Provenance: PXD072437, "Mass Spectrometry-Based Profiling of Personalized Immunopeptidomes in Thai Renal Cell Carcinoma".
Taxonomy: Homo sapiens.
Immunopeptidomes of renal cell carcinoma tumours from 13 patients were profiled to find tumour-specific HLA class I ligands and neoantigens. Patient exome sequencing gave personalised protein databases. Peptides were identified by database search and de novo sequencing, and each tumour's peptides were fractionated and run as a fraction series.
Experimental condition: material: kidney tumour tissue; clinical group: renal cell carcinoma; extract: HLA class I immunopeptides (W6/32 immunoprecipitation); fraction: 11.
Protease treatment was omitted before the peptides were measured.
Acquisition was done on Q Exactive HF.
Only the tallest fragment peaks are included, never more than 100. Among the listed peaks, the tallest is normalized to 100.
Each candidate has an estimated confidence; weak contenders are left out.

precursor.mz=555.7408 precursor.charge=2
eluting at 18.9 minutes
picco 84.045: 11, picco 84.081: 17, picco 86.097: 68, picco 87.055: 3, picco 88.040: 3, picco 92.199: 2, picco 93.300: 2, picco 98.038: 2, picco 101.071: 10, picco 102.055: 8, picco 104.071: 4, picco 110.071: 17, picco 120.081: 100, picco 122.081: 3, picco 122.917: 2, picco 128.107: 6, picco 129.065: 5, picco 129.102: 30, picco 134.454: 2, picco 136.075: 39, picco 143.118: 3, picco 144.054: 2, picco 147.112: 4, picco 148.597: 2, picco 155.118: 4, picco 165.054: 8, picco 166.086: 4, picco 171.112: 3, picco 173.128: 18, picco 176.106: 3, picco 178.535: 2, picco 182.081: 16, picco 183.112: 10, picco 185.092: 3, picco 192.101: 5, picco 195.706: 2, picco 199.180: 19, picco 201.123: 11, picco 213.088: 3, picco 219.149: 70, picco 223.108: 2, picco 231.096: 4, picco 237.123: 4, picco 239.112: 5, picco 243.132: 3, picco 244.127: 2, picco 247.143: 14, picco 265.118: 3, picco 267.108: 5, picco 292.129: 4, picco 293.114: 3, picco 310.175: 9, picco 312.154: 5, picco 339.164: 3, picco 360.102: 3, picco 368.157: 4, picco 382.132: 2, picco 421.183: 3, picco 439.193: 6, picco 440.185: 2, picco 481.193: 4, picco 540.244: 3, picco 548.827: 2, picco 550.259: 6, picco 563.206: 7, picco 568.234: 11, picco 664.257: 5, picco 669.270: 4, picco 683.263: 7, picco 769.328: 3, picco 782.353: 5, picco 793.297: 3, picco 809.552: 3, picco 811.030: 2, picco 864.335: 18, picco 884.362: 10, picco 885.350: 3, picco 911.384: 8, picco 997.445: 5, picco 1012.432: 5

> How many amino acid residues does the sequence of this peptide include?
The peptide is 9 residues long.

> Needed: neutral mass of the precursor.
Evaluating 2 × (m/z − 1.00728) gives 1109.467 Da.

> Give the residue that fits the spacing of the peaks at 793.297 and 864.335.
The gap amounts to 71.038; the matching residue is alanine (A) at residue mass 71.037.

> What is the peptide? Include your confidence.
FVAETHEDY, 99%

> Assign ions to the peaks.
84.05: immonium E-H2O; 88.04: immonium D; 102.06: immonium E; 110.07: immonium H; 120.08: immonium F; 136.08: immonium Y; 143.12: internal VA-CO; 171.11: internal VA; 182.08: y_1; 213.09: internal ET-H2O; 219.15: a_2; 231.10: internal ET; 239.11: internal TH; 247.14: b_2; 267.11: internal HE; 368.16: internal ETH; 382.13: internal HED; 439.19: internal AETH; 563.21: y_4; 664.26: y_5; 793.30: y_6; 864.34: y_7; 911.38: b_8-H2O